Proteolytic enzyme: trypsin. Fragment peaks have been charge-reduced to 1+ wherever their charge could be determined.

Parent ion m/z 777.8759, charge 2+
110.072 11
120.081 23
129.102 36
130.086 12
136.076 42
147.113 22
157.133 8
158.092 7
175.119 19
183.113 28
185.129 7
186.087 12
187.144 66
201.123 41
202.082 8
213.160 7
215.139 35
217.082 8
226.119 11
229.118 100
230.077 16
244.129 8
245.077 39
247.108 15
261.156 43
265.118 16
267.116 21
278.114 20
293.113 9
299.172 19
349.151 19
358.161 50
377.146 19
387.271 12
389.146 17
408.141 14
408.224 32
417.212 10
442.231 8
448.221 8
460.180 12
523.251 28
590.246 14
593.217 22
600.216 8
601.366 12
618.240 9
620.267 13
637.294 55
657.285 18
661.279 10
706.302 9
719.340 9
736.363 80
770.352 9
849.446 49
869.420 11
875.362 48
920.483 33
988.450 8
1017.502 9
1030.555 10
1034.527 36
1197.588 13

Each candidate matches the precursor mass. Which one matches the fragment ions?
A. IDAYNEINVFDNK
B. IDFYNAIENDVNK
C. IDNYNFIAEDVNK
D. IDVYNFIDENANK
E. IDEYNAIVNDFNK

IDEYNAIVNDFNK, choice E. b and y ions matched to peaks: 7 for A, 3 for B, 4 for C, 3 for D and 13 for E.

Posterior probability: 99%
Peaks accounted for: 147.113 -> y1 | 261.156 -> y2 | 408.224 -> y3 | 523.251 -> y4 | 637.294 -> y5 | 736.363 -> y6 | 849.446 -> y7 | 920.483 -> y8 | 1034.527 -> y9 | 1197.588 -> y10 | 229.118 -> b2 | 358.161 -> b3 | 706.302 -> b6 | 129.102 -> y1-H2O | 130.086 -> y1-NH3 | 244.129 -> y2-NH3 | 620.267 -> y5-NH3 | 719.340 -> y6-NH3 | 1017.502 -> y9-NH3 | 618.240 -> b5-NH3 | 201.123 -> a2 | 157.133 -> AI-CO internal | 158.092 -> NA-CO internal | 185.129 -> AI internal | 186.087 -> NA internal | 202.082 -> ND-CO internal | 213.160 -> IV internal | 217.082 -> DE-CO internal | 230.077 -> ND internal | 245.077 -> DE internal | 265.118 -> EY-CO internal | 278.114 -> YN internal | 293.113 -> EY internal | 299.172 -> NAI internal | 349.151 -> YNA internal | 377.146 -> NDF internal | 408.141 -> DEY internal | 442.231 -> IVND internal | 120.081 -> immonium F | 136.076 -> immonium Y